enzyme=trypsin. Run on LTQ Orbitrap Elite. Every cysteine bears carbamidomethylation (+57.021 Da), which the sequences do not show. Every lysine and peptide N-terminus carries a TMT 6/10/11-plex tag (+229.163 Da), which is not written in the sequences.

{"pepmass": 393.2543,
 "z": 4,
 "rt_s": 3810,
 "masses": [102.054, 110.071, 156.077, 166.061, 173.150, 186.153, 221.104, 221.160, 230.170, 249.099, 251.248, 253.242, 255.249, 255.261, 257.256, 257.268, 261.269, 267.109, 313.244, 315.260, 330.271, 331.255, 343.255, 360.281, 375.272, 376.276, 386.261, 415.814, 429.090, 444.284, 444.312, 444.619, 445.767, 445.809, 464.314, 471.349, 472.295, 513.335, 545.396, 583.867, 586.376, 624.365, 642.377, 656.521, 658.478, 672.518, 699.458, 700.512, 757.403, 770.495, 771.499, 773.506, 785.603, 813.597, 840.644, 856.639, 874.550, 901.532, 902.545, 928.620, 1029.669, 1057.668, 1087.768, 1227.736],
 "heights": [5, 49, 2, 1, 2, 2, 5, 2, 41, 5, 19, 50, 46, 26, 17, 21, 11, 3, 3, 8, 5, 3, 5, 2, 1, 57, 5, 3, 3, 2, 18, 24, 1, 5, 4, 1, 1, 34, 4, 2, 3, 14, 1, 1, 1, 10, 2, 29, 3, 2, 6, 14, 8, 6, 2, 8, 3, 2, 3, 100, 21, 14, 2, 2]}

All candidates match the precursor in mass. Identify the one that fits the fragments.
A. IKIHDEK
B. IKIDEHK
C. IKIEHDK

The answer is B. The counts of b and y ions that match are 6 for A, 10 for B and 6 for C.

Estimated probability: 99%
Peak annotations: 928.620 is b4; 376.276 is y1; 110.071 is immonium H; 230.170 is intact tag; 513.335 is y2; 700.512 is b2; 1029.669 is a5; 1057.668 is b5; 624.365 is y3-H2O; 672.518 is a2; 785.603 is a3; 315.260 is a1; 813.597 is b3; 343.255 is b1; 249.099 is internal EH-H2O; 102.054 is immonium E; 267.109 is internal EH; 586.376 is internal KID; 757.403 is y4; 1227.736 is y6; 471.349 is internal KI; 642.377 is y3